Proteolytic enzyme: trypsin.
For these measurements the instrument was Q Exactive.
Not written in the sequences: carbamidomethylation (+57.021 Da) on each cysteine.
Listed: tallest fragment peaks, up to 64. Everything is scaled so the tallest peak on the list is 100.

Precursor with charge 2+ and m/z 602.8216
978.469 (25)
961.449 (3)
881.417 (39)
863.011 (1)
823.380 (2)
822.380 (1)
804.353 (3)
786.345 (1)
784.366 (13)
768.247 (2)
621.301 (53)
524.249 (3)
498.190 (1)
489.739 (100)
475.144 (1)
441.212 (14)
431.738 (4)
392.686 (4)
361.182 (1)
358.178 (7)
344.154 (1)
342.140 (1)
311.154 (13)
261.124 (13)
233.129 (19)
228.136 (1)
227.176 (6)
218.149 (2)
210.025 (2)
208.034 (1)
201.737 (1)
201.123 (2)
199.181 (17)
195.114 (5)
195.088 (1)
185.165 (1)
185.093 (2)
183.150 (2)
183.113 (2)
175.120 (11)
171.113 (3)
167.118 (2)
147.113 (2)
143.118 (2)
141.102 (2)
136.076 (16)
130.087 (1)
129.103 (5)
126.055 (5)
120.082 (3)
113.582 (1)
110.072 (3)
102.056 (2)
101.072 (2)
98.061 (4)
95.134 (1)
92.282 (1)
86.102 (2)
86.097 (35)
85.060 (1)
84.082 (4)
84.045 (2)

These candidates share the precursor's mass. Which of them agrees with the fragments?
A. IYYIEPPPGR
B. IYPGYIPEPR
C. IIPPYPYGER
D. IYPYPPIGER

C, namely IIPPYPYGER. b and y ions matched: 1 for A, 1 for B, 12 for C and 2 for D.

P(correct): 99%
What each peak is:
84.05 → immonium E-18
86.10 → immonium L/I
102.06 → immonium E
136.08 → immonium Y
167.12 → internal PP-28
175.12 → y1
195.11 → internal PP
199.18 → a2
227.18 → b2
233.13 → internal PY-28
261.12 → internal PY
311.15 → y5^2
344.15 → y3-17
358.18 → internal PPY
361.18 → y3
392.69 → y6^2
441.21 → y7^2
489.74 → y8^2
524.25 → y4
621.30 → y5
784.37 → y6
881.42 → y7
961.45 → y8-17
978.47 → y8